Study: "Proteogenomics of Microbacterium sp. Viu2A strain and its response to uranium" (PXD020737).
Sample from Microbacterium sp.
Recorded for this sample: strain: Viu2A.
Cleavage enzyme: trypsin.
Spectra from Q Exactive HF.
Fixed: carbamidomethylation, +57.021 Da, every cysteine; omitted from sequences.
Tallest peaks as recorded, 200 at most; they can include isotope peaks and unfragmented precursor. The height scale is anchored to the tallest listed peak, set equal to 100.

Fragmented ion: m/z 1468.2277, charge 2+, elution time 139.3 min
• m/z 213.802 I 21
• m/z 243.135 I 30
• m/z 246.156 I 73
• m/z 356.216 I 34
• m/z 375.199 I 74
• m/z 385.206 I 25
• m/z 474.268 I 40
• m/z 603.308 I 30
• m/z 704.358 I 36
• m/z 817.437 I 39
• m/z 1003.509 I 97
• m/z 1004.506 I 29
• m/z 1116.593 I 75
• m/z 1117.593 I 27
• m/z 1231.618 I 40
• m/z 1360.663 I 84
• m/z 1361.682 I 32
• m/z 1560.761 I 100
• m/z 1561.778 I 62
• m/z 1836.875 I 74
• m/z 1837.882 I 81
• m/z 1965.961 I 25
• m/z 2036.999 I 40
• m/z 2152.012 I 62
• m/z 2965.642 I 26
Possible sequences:
1. IELAASSLDAQFESLEDLGELTEVEAR (0.99)
PTMs: none
Elemental formula: C126H203N31O49
Monoisotopic mass: 2934.4346 Da
Share of listed intensity explained: 79%
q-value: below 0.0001
Precursor neutral mass: 2934.441 Da
Order taken from the database: I1-E2, A4-Q11, F12-E13, S14-L15, G19-E20, A26-R27
Assignments: b2 = 243.14; y2 = 246.16; b3 = 356.22; y3 = 375.20; internal ELAA = 385.21; y4 = 474.27; y5 = 603.31; y6 = 704.36; y7 = 817.44; y9 = 1003.51; y9+i = 1004.51; y10 = 1116.59; y10+i = 1117.59; y11 = 1231.62; y12 = 1360.66; y14 = 1560.76; y16 = 1836.88; y16+i = 1837.88